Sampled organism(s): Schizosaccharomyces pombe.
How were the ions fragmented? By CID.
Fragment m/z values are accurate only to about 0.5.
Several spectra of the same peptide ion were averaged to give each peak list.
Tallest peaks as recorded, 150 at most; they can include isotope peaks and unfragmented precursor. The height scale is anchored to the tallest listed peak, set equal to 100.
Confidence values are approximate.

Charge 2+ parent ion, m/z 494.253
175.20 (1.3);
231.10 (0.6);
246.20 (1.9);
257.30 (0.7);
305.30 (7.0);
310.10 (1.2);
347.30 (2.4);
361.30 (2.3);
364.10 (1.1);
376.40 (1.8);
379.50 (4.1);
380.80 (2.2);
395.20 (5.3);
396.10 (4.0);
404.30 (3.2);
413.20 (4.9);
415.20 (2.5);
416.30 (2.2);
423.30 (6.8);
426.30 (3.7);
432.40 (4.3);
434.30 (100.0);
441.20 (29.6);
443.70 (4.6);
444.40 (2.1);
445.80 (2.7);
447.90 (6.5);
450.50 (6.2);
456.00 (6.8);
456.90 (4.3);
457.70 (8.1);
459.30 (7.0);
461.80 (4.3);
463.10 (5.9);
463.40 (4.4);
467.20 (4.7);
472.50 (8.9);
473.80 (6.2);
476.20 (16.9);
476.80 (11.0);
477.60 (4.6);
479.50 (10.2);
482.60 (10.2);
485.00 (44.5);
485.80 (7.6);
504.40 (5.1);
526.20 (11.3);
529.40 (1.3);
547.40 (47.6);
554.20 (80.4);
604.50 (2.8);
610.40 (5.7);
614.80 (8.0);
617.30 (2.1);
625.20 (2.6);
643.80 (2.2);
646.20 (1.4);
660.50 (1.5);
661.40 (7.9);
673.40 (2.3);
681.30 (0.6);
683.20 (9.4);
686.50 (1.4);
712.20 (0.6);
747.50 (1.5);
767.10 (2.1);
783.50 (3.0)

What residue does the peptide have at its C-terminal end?
Lysine [K].

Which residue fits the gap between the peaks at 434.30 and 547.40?
The residue matching the gap of 113.10 is leucine or isoleucine (L/I), residue mass 113.08.

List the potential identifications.
Q(-17.03)ESLIESAK (very high)

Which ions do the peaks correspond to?
y3+ +SAK at 305.30, y4+ +E at 434.30, y5+ +I at 547.40, b4+ at 441.20, b5+ +I at 554.20, b6+ +E at 683.20, b4-H2O+ at 423.30, precursor-H2O++ at 485.00

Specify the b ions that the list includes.
b4, b5 and b6.

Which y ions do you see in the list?
y3, y4 and y5.

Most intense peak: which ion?
m/z 434.30 is identified as y4+, representing the last 4 residues (ESAK), charge 1+.